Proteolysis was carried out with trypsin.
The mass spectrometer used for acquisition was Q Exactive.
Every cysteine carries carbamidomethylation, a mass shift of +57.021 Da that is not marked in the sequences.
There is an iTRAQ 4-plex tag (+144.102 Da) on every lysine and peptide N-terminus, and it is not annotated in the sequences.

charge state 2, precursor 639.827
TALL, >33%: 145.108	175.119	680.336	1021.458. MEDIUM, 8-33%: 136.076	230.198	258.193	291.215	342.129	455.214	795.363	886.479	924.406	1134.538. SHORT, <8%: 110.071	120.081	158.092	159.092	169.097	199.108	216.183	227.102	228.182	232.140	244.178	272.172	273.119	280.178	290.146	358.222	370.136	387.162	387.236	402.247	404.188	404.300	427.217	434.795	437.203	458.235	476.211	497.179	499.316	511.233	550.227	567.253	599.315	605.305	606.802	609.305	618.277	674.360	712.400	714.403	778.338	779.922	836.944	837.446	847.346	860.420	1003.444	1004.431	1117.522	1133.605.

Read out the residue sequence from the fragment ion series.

Precursor at m/z 639.827 and 2+, hence neutral mass 1277.639 Da.

We read the y series from the C-terminus, starting from water plus a proton (19.018):
y1 175.119: +156.101 = R
y2 290.146: +115.027 = D
y3 404.188: +114.042 = N
y4 567.253: +163.065 = Y
y5 680.336: +113.083 = L/I
y6 795.363: +115.027 = D
y7 924.406: +129.043 = E
y8 1021.458: +97.052 = P
Gap from the last y ion to MH+: 257.19 = L/I with the terminal +144.10

Reading from the N-terminal end, the b series starts at a proton (1.007):
b1 258.193: +257.186 = L/I with the terminal +144.10
b ion 599.315: +341.122 = a gap, left open
b ion 712.400: +113.085 = L/I

It matches LPEDLYNDR, which is 1277.637 Da by calculation. The masses do not tell L from I, so that choice is not read from the ladders.

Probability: 99%
What each peak is: {"imm. Y": 136.08, "whole tag": 145.11, "y1-NH3": 158.09, "y1": 175.12, "internal-PE-CO": 199.11, "internal-PE": 227.10, "a1": 230.20, "b1": 258.19, "y2-NH3": 273.12, "y2": 290.15, "internal-PED": 342.13, "y3-NH3": 387.16, "y3": 404.19, "internal-PEDL": 455.21, "y8(2+)": 511.23, "y4-NH3": 550.23, "y4": 567.25, "b4": 599.32, "internal-PEDLY": 618.28, "y5": 680.34, "b5": 712.40, "y6-NH3": 778.34, "y6": 795.36, "y7": 924.41, "y8-H2O": 1003.44, "y8-NH3": 1004.43, "y8": 1021.46}